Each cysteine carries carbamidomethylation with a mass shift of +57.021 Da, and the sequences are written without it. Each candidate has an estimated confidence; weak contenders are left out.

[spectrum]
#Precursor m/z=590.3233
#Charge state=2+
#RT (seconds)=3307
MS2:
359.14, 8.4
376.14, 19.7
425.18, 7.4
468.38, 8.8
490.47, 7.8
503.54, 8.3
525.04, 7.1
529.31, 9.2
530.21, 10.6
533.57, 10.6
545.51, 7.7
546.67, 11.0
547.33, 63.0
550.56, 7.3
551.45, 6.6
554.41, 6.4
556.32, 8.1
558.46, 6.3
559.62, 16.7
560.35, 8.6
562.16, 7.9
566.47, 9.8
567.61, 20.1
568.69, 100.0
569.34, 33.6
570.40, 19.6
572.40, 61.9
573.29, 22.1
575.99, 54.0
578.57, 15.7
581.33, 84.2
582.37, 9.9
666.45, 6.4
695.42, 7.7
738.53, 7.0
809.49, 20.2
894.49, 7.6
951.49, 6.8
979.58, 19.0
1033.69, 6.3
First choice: LSGLNVK[Carbamyl]YDK (0.90)
PTMs: carbamylation on K7 | Error: +2.1 ppm | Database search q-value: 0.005 | Protein: Penicillin-binding protein 1A/1B (ponA, P39793) | Taxon: Bacillus subtilis | Precursor neutral mass: 1178.632 Da | Residues whose order the peaks leave open: L1-S2, G3-L4, V6-K7, Y8-D9
Fragment ions: 581.33 -> precursor-H2O(2+), 809.49 -> y6, 979.58 -> y8, 566.47 -> b6-H2O, 468.38 -> b5-NH3, 556.32 -> a6, 490.47 -> y8(2+), 695.42 -> y5, 425.18 -> y3, 738.53 -> b7-NH3, 1033.69 -> b9

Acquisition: The sample under study is from Bacillus subtilis subsp. subtilis str. 168. Sample conditions: strain: 168 trp+; material: cells; extract: Lys-C digest; method: LTQ Orbitrap Elite, CID. Dissociation method: CID. Low-resolution MS/MS; allow 0.5 m/z on fragment masses.